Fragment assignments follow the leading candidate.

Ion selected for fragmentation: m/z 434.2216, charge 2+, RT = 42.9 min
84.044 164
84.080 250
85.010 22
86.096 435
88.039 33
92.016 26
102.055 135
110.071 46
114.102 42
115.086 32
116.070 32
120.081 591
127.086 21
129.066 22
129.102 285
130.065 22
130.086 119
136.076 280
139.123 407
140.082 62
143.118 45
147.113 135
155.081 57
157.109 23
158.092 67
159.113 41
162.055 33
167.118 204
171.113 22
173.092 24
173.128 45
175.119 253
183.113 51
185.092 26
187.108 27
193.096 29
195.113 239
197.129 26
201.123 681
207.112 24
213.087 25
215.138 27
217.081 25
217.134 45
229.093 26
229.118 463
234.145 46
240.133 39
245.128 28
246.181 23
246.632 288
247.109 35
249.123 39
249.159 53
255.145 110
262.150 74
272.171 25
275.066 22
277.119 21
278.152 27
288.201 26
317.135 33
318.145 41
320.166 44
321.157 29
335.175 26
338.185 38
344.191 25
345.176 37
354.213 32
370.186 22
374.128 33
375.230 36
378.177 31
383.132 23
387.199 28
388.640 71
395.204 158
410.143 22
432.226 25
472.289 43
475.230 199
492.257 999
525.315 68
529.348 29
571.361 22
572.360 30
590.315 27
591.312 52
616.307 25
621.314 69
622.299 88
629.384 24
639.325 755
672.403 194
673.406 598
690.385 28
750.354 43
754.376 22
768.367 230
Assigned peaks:
* 84.044 = imm(E-H2O)
* 102.055 = imm(E)
* 120.081 = imm(F)
* 127.086 = internal PG-CO
* 136.076 = imm(Y)
* 155.081 = internal PG
* 157.109 = y1-H2O
* 158.092 = y1-NH3
* 175.119 = y1
* 201.123 = a2
* 217.134 = internal FP-CO
* 229.118 = b2
* 245.128 = internal FP
* 246.632 = y4^2+
* 249.123 = internal EF-CO
* 277.119 = internal EF
* 318.145 = internal PGY
* 320.166 = y5^2+
* 321.157 = y2-NH3
* 338.185 = y2
* 378.177 = y3-NH3
* 395.204 = y3
* 475.230 = y4-NH3
* 492.257 = y4
* 622.299 = y5-NH3
* 639.325 = y5
* 750.354 = y6-H2O
* 768.367 = y6
Match: VEFPGYR [99%]
Chemical formula: C41H58N10O11 | Error: -0.0 ppm | Matched intensity: 54% | Bond coverage: 6 of 6 | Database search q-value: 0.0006 | Source protein: DNA topoisomerase (KIW84_060918, A0A9D5A3F8) | Order not fixed by the main ion series: none

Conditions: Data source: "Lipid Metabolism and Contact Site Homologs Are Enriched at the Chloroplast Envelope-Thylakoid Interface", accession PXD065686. The sample originates from Lathyrus oleraceus. Experimental condition: material: chloroplast membrane fraction; extract: sucrose gradient membrane fraction, in-gel tryptic digest. Protease for the digest: trypsin. The mass spectrometer was Orbitrap Eclipse.